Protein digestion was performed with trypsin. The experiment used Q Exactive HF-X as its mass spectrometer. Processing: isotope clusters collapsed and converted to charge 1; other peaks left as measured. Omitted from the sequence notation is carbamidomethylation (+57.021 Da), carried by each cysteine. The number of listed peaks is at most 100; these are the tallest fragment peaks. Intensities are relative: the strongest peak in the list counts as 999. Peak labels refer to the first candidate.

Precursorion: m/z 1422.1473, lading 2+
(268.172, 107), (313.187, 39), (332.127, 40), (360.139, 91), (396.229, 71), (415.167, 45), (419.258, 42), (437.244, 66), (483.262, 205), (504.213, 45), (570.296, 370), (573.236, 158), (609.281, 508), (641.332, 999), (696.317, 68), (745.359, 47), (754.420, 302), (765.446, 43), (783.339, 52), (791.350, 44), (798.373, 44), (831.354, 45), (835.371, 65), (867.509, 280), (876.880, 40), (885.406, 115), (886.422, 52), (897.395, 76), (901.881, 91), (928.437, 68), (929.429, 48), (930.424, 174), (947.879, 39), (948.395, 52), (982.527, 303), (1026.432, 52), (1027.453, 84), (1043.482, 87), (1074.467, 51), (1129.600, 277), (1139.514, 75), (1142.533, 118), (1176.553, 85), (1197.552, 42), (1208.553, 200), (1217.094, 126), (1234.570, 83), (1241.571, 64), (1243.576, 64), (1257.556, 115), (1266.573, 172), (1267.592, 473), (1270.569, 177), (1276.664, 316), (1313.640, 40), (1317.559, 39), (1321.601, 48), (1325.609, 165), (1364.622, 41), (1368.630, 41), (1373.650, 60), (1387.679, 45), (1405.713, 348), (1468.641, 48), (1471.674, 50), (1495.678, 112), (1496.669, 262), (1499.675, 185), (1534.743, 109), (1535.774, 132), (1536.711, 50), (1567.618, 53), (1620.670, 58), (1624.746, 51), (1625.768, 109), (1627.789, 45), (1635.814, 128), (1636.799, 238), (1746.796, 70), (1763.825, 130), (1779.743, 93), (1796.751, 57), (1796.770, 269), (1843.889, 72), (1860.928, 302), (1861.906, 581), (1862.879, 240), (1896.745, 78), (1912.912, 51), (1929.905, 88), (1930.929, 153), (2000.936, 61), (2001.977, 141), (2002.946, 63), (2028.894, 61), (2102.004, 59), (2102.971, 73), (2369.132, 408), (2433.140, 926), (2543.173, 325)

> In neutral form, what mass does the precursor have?
Mass (neutral) 2842.280 Da, computed as (m/z − 1.00728) × 2.

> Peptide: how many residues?
It contains 25 residues.

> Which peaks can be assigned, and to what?
y2 (268.172); b3 (313.187); int PSM(+15.99) (332.127); int TEE (360.139); y3 (396.229); y4 (483.262); int PSM(+15.99)TA (504.213); y5 (570.296); y6 (641.332); b7 (745.359); y7 (754.420); b8-H2O (798.373); y8 (867.509); b9-H3PO4 (885.406); y9 (982.527); y10 (1129.600); y22-H3PO4 2+ (1217.094); y22-NH3 2+ (1257.556); y11 (1276.664); y23-NH3 2+ (1321.601); y12-H2O (1387.679); y12 (1405.713); y13 (1534.743); b14 (1567.618); y14 (1635.814); y15-NH3 (1746.796); y15 (1763.825); y16-NH3 (1843.889); y16 (1860.928); y17-H3PO4 (1929.905); y18-H3PO4 (2000.936); y19-H3PO4 (2102.004); y22-H3PO4 (2433.140)

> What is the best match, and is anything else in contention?
IAQPSM(+15.99)TAS(+79.97)PQTEEFFDLIASSQSR(+6.02) 0.95